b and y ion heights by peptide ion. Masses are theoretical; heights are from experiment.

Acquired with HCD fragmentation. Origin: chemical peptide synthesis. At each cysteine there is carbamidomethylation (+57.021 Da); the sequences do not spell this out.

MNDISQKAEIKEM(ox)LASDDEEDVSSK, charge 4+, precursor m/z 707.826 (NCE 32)
mass = 147.11; int = 384; assignment = y1
mass = 234.14; int = 346; assignment = y2
mass = 246.09; int = 423; assignment = b2
mass = 321.18; int = 884; assignment = y3
mass = 361.12; int = 730; assignment = b3
mass = 420.25; int = 577; assignment = y4
mass = 474.20; int = 115; assignment = b4
mass = 512.25; int = 115; assignment = b13^3+
mass = 535.27; int = 692; assignment = y5
mass = 664.31; int = 845; assignment = y6
mass = 694.35; int = 77; assignment = b12^2+
mass = 714.00; int = 77; assignment = y19^3+
mass = 722.33; int = 77; assignment = b19^3+
mass = 767.87; int = 154; assignment = b13^2+
mass = 785.70; int = 115; assignment = y21^3+
mass = 793.36; int = 423; assignment = y7
mass = 817.39; int = 154; assignment = b7
mass = 823.40; int = 269; assignment = y22^3+
mass = 824.41; int = 154; assignment = b14^2+
mass = 849.87; int = 115; assignment = y15^2+
mass = 859.93; int = 77; assignment = b15^2+
mass = 861.74; int = 230; assignment = y23^3+
mass = 888.42; int = 269; assignment = b8
mass = 894.73; int = 115; assignment = b24^3+
mass = 899.75; int = 538; assignment = y24^3+
mass = 903.44; int = 115; assignment = b16^2+
mass = 906.41; int = 653; assignment = y16^2+
mass = 908.38; int = 500; assignment = y8
mass = 960.96; int = 192; assignment = b17^2+
mass = 970.94; int = 77; assignment = y17^2+
mass = 1006.45; int = 269; assignment = y18^2+
mass = 1017.47; int = 192; assignment = b9
mass = 1018.47; int = 269; assignment = b18^2+
mass = 1023.41; int = 384; assignment = y9
mass = 1070.50; int = 115; assignment = y19^2+
mass = 1082.99; int = 77; assignment = b19^2+
mass = 1110.44; int = 999; assignment = y10
mass = 1130.55; int = 230; assignment = b10
mass = 1178.05; int = 115; assignment = y21^2+
mass = 1181.48; int = 346; assignment = y11
mass = 1294.56; int = 115; assignment = y12

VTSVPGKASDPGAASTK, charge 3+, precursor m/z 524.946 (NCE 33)
mass = 147.11; int = 30; assignment = y1
mass = 201.12; int = 170; assignment = b2
mass = 248.16; int = 40; assignment = y2
mass = 288.16; int = 20; assignment = b3
mass = 316.17; int = 70; assignment = y7^2+
mass = 335.19; int = 50; assignment = y3
mass = 406.23; int = 40; assignment = y4
mass = 477.27; int = 20; assignment = y5
mass = 516.77; int = 90; assignment = y11^2+
mass = 534.29; int = 50; assignment = y6
mass = 545.28; int = 90; assignment = y12^2+
mass = 593.81; int = 999; assignment = y13^2+
mass = 631.34; int = 619; assignment = y7
mass = 643.34; int = 60; assignment = y14^2+
mass = 686.86; int = 40; assignment = y15^2+
mass = 737.38; int = 60; assignment = y16^2+
mass = 746.37; int = 40; assignment = y8
mass = 833.40; int = 120; assignment = y9
mass = 904.44; int = 170; assignment = y10
mass = 1032.53; int = 10; assignment = y11
mass = 1089.55; int = 40; assignment = y12
mass = 1186.61; int = 70; assignment = y13

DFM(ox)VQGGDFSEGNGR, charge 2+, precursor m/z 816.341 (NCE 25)
mass = 175.12; int = 20; assignment = y1
mass = 232.14; int = 60; assignment = y2
mass = 263.10; int = 50; assignment = b2
mass = 346.18; int = 30; assignment = y3
mass = 403.20; int = 140; assignment = y4
mass = 410.14; int = 809; assignment = b3
mass = 509.21; int = 250; assignment = b4
mass = 532.25; int = 60; assignment = y5
mass = 562.24; int = 30; assignment = y11^2+
mass = 611.78; int = 20; assignment = y12^2+
mass = 619.28; int = 140; assignment = y6
mass = 637.27; int = 80; assignment = b5
mass = 685.29; int = 160; assignment = y13^2+
mass = 694.29; int = 60; assignment = b6
mass = 751.31; int = 20; assignment = b7
mass = 758.83; int = 20; assignment = y14^2+
mass = 766.35; int = 150; assignment = y7
mass = 866.33; int = 20; assignment = b8
mass = 881.37; int = 70; assignment = y8
mass = 938.40; int = 210; assignment = y9
mass = 995.42; int = 999; assignment = y10
mass = 1013.40; int = 20; assignment = b9
mass = 1100.44; int = 10; assignment = b10
mass = 1123.48; int = 629; assignment = y11
mass = 1222.54; int = 360; assignment = y12
mass = 1369.58; int = 20; assignment = y13

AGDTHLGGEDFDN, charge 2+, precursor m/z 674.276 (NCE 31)
mass = 129.07; int = 80; assignment = b2
mass = 133.06; int = 999; assignment = y1
mass = 244.09; int = 70; assignment = b3
mass = 248.09; int = 729; assignment = y2
mass = 345.14; int = 20; assignment = b4
mass = 395.16; int = 90; assignment = y3
mass = 419.69; int = 20; assignment = b9^2+
mass = 477.20; int = 220; assignment = b10^2+
mass = 482.20; int = 270; assignment = b5
mass = 510.18; int = 20; assignment = y4
mass = 550.74; int = 30; assignment = b11^2+
mass = 595.28; int = 470; assignment = b6
mass = 608.25; int = 160; assignment = b12^2+
mass = 652.30; int = 160; assignment = b7
mass = 709.33; int = 90; assignment = b8
mass = 753.27; int = 20; assignment = y7
mass = 838.37; int = 240; assignment = b9
mass = 866.35; int = 10; assignment = y8
mass = 953.40; int = 639; assignment = b10
mass = 1003.41; int = 10; assignment = y9
mass = 1100.46; int = 300; assignment = b11
mass = 1104.46; int = 10; assignment = y10
mass = 1215.49; int = 400; assignment = b12

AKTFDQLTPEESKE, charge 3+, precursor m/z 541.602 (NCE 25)
mass = 148.06; int = 50; assignment = y1
mass = 200.14; int = 80; assignment = b2
mass = 276.16; int = 20; assignment = y2
mass = 301.19; int = 10; assignment = b3
mass = 346.17; int = 70; assignment = b6^2+
mass = 359.67; int = 999; assignment = y6^2+
mass = 363.19; int = 50; assignment = y3
mass = 402.72; int = 60; assignment = b7^2+
mass = 410.19; int = 120; assignment = y7^2+
mass = 448.26; int = 10; assignment = b4
mass = 453.24; int = 320; assignment = b8^2+
mass = 492.23; int = 50; assignment = y4
mass = 563.28; int = 30; assignment = b5
mass = 621.27; int = 30; assignment = y5
mass = 674.33; int = 20; assignment = b12^2+
mass = 691.34; int = 100; assignment = b6
mass = 718.33; int = 589; assignment = y6
mass = 804.43; int = 120; assignment = b7
mass = 819.37; int = 60; assignment = y7
mass = 905.47; int = 80; assignment = b8

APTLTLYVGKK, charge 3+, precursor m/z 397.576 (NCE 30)
mass = 147.11; int = 180; assignment = y1
mass = 166.62; int = 20; assignment = y3^2+
mass = 169.10; int = 170; assignment = b2
mass = 216.15; int = 130; assignment = y4^2+
mass = 270.14; int = 70; assignment = b3
mass = 275.21; int = 120; assignment = y2
mass = 297.68; int = 150; assignment = y5^2+
mass = 332.23; int = 849; assignment = y3
mass = 354.23; int = 20; assignment = y6^2+
mass = 383.23; int = 50; assignment = b4
mass = 404.75; int = 60; assignment = y7^2+
mass = 431.30; int = 999; assignment = y4
mass = 461.29; int = 70; assignment = y8^2+
mass = 484.28; int = 140; assignment = b5
mass = 511.82; int = 100; assignment = y9^2+
mass = 560.34; int = 110; assignment = y10^2+
mass = 594.36; int = 669; assignment = y5
mass = 597.36; int = 90; assignment = b6
mass = 707.45; int = 190; assignment = y6
mass = 808.49; int = 440; assignment = y7
mass = 921.58; int = 120; assignment = y8
mass = 1022.62; int = 80; assignment = y9

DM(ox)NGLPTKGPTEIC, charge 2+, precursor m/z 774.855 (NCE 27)
mass = 179.05; int = 420; assignment = y1
mass = 263.07; int = 140; assignment = b2
mass = 292.13; int = 220; assignment = y2
mass = 377.11; int = 40; assignment = b3
mass = 421.18; int = 20; assignment = y3
mass = 434.13; int = 440; assignment = b4
mass = 501.75; int = 20; assignment = y9^2+
mass = 547.22; int = 210; assignment = b5
mass = 619.28; int = 40; assignment = y5
mass = 629.29; int = 90; assignment = b12^2+
mass = 676.30; int = 80; assignment = y6
mass = 685.83; int = 10; assignment = b13^2+
mass = 745.32; int = 10; assignment = b7
mass = 804.39; int = 70; assignment = y7
mass = 905.44; int = 20; assignment = y8
mass = 930.43; int = 20; assignment = b9
mass = 1002.49; int = 999; assignment = y9
mass = 1115.58; int = 40; assignment = y10
mass = 1128.54; int = 30; assignment = b11
mass = 1172.60; int = 60; assignment = y11
mass = 1257.58; int = 100; assignment = b12
mass = 1286.64; int = 60; assignment = y12
mass = 1370.66; int = 60; assignment = b13

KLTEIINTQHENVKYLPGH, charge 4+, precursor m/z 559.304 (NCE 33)
mass = 156.08; int = 724; assignment = y1
mass = 213.10; int = 143; assignment = y2
mass = 242.19; int = 82; assignment = b2
mass = 310.15; int = 999; assignment = y3
mass = 343.23; int = 20; assignment = b3
mass = 357.70; int = 31; assignment = y6^2+
mass = 398.54; int = 20; assignment = y10^3+
mass = 423.24; int = 112; assignment = y4
mass = 457.27; int = 41; assignment = b8^2+
mass = 472.28; int = 51; assignment = b4
mass = 474.91; int = 10; assignment = y12^3+
mass = 512.92; int = 20; assignment = y13^3+
mass = 528.78; int = 20; assignment = y9^2+
mass = 550.62; int = 10; assignment = y14^3+
mass = 585.36; int = 112; assignment = b5
mass = 588.31; int = 20; assignment = y15^3+
mass = 597.31; int = 92; assignment = y10^2+
mass = 654.35; int = 20; assignment = b11^2+
mass = 661.34; int = 10; assignment = y11^2+
mass = 665.01; int = 20; assignment = y17^3+
mass = 698.44; int = 31; assignment = b6
mass = 711.37; int = 51; assignment = b12^2+
mass = 711.86; int = 71; assignment = y12^2+
mass = 714.39; int = 20; assignment = y6
mass = 760.91; int = 41; assignment = b13^2+
mass = 768.88; int = 71; assignment = y13^2+
mass = 812.49; int = 10; assignment = b7
mass = 825.42; int = 51; assignment = y14^2+
mass = 881.97; int = 20; assignment = y15^2+
mass = 946.49; int = 10; assignment = y16^2+